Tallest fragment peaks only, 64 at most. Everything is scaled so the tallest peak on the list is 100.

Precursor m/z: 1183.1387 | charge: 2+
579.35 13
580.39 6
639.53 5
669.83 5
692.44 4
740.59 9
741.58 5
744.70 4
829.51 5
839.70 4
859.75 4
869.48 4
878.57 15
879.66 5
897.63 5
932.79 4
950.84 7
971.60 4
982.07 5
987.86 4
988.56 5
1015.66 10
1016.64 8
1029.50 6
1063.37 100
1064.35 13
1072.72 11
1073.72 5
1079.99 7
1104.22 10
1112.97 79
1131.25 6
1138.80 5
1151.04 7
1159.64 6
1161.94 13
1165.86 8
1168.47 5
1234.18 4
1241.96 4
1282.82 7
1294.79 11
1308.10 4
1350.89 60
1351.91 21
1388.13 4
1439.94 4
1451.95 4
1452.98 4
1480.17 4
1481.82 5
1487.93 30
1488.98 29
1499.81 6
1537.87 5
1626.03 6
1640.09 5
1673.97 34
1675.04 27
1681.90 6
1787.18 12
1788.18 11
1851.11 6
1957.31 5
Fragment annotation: 740.59 is y6+, 869.48 is y7+ +E, 1350.89 is y12+, 1487.93 is y13+ +H, 744.70 is y13++, 1673.97 is y14+ +W, 1787.18 is y15+ +I, 950.84 is y16++ +I, 1063.37 is y18++ +PQ, 1112.97 is y19++ +V, 579.35 is b5+, 692.44 is b6+ +I, 878.57 is b7+ +W, 1015.66 is b8+ +H, 1072.72 is b9+ +G, 1282.82 is b11+ +LP, 1626.03 is b14+ +LTE, 1957.31 is b17+ +AFL, 580.39 is b5+ isotope, 741.58 is y6+ isotope, 879.66 is b7+ isotope, 1016.64 is b8+ isotope, 1073.72 is b9+ isotope, 1351.91 is y12+ isotope, 1488.98 is y13+ isotope, 1675.04 is y14+ isotope, 1788.18 is y15+ isotope
ID: (+26)-DVPQIIWHGLPLTEAFLFSR, probability 85%
PTMs: an acetaldehyde adduct on the N-terminus
Precursor mass error: -0.1 ppm
Share of listed intensity explained: 71%
Organism: Staphylococcus aureus

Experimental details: Taxon: Staphylococcus aureus subsp. aureus str. Newman. The peptides come from proteins digested with trypsin. Fragment m/z values are accurate only to about 0.5.